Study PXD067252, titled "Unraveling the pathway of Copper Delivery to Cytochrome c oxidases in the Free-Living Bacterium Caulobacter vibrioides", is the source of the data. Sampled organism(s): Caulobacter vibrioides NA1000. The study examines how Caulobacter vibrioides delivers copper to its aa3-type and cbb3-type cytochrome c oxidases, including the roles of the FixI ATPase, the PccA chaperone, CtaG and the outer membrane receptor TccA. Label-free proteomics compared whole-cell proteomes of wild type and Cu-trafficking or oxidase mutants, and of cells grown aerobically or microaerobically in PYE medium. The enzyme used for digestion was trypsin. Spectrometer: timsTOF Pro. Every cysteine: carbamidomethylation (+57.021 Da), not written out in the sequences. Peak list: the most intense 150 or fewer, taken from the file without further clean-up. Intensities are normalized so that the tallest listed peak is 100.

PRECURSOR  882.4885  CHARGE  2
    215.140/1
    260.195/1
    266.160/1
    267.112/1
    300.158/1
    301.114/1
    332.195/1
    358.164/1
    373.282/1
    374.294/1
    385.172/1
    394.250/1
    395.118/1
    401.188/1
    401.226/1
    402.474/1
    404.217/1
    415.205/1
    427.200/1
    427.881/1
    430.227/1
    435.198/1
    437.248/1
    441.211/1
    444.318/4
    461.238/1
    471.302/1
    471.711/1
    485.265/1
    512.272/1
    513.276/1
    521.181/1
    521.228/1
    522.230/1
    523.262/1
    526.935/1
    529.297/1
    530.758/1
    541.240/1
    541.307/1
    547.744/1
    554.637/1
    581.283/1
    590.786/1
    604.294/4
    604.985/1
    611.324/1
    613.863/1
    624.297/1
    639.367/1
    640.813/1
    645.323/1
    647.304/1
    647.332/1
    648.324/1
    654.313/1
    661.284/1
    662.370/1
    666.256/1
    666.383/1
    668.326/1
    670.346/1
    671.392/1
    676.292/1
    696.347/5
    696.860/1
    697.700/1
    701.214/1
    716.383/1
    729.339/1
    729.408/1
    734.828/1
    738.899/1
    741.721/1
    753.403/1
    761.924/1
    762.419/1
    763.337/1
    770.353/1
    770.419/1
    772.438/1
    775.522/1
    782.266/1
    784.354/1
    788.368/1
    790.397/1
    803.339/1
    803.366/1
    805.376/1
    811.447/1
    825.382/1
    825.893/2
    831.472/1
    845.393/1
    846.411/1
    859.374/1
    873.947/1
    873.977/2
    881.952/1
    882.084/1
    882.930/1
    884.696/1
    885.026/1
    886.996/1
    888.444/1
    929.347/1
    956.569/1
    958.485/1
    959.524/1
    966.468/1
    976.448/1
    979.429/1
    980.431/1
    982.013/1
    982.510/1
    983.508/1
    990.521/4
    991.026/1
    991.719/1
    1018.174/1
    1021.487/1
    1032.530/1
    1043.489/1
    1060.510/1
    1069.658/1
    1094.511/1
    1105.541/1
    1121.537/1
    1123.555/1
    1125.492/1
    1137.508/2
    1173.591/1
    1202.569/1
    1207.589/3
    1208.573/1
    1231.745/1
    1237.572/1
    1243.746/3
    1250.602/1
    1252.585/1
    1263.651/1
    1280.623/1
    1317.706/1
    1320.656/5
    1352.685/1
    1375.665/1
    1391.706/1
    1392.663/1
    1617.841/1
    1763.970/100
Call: LEYDPNRTAFIALIK
Assignment confidence: highly likely, 90%
PTMs: none
Precursor mass error: +0.4 ppm
Matched intensity: 63%
Cleavages seen: 7 of 14
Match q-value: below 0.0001
Protein match: Large ribosomal subunit protein uL2 (rplB, B8H4D7)
Residues: 80-94
Organism: Caulobacter vibrioides
Ions assigned: 215.14 a2, 260.20 y2, 373.28 y3, 444.32 y4, 521.23 b4, 530.76 b9++, 604.29 b10++, 613.86 y11-NH3++, 671.39 y12-NH3++, 696.35 b12++, 873.98 parent-NH3++, 1043.49 b9-NH3, 1060.51 b9, 1207.59 b10, 1243.75 y11, 1320.66 b11, 1391.71 b12, 1617.84 b14, 1763.97 parent